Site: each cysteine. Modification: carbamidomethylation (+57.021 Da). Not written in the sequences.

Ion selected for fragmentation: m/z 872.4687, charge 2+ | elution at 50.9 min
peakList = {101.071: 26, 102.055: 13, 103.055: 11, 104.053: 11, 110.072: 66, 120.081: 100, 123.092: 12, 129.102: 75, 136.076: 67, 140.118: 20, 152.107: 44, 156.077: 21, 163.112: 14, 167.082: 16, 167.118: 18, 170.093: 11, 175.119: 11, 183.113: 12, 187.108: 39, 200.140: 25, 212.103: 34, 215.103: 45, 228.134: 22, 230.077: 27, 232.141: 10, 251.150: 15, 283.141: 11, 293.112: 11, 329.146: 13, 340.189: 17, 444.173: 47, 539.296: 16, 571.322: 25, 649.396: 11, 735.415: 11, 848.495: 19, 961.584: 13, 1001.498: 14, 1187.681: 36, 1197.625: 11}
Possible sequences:
  DVNDLPELLK(+68.03)AQIAH, strong, 90%
Mods: crotonylation on K10; Elemental formula: C78H126N20O25; Calculated monoisotopic mass: 1742.9203 Da; Precursor mass error: +1.5 ppm; Intensity explained: 38%; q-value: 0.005; Protein: Inorganic pyrophosphatase (ppa, P0A7B0); Organism: Escherichia coli; Observed mass: 1742.923 Da; Order taken from the database: D1-V2, P6-E7, A11-A14
Identified fragments: 101.07 -> imm. Q, 102.06 -> imm. E, 110.07 -> imm. H, 156.08 -> y1+, 187.11 -> a2+, 215.10 -> b2+, 329.15 -> b3+, 340.19 -> internal LPE, 444.17 -> b4+, 539.30 -> y5+, 649.40 -> internal PELLK(+68.03), 735.42 -> y6+, 848.50 -> y7+, 961.58 -> y8+, 1187.68 -> y10+

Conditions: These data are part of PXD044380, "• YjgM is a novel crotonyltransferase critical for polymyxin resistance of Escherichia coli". The origin of the sample is Escherichia coli. The study asks whether lysine crotonylation occurs in Escherichia coli and how the crotonyltransferase YjgM affects polymyxin resistance through crotonylation of PmrA. Crotonylated peptides were enriched from whole-cell protein digests and analysed by LC-MS/MS. Only one wild-type run is deposited here. Experimental condition: material: whole-cell protein; genotype: wild type; extract: crotonyl-lysine peptide enrichment. Protease for the digest: trypsin. Note that the data were acquired on Q Exactive with HCD fragmentation.